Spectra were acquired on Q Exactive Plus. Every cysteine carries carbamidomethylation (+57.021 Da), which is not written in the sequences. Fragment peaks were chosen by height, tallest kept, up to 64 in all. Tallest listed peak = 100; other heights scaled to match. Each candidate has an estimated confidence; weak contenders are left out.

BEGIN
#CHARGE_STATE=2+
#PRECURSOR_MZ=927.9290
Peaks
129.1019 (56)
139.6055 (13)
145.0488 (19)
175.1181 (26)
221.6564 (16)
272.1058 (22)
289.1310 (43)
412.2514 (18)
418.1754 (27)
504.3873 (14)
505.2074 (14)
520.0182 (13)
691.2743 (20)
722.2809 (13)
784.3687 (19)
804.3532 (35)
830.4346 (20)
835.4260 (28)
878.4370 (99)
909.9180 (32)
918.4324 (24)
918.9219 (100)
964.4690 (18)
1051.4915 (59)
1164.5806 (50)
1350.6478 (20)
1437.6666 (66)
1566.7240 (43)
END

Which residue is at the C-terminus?
That is arginine (R).

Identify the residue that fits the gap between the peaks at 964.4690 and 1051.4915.
For a gap of 87.0225, the match is serine (S), with residue mass 87.0320.

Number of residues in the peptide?
The peptide is 17 residues long.

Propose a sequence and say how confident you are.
{"CKESGELSEGSEKTSAR": "firm, 99%"}

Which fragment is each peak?
918.9219 [prec-H2O++], 1437.6666 [y14+], 1051.4915 [y10+], 1164.5806 [y11+], 289.1310 [b2+], 1566.7240 [y15+], 804.3532 [b7+], 835.4260 [y8+], 418.1754 [b3+], 175.1181 [y1+], 272.1058 [b2-NH3+], 691.2743 [b6+], 1350.6478 [y13+], 964.4690 [y9+], 505.2074 [b4+]